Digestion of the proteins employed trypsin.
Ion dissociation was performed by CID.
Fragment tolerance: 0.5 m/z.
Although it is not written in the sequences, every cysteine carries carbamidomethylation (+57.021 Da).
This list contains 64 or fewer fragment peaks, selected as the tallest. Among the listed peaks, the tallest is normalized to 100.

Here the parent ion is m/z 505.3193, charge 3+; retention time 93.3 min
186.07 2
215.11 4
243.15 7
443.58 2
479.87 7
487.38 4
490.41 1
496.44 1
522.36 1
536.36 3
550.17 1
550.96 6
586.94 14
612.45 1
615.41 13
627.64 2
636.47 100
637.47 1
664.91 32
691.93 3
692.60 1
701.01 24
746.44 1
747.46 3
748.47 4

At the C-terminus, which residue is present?
Arginine, written R.

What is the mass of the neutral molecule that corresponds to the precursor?
Using (m/z − 1.00728) × 3, the mass is 1512.936 Da.

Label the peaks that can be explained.
y11++ = 636.47 | y12++ = 701.01 | y10++ = 586.94 | y8++ = 479.87 | b2 = 243.15 | a2 = 215.11 | y12-H2O++ = 691.93 | y9++ = 536.36 | y11-H2O++ = 627.64

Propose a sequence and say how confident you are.
IEVTIPLK(+8.01)NVTLR(+10.01) (99%)

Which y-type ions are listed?
y8, y9, y10, y11 and y12.

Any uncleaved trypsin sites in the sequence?
Missed sites: 0.

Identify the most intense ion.
Assignment for m/z 636.47: y11++, i.e. the last 11 residues (VTIPLKNVTLR), charge 2+.

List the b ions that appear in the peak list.
b2.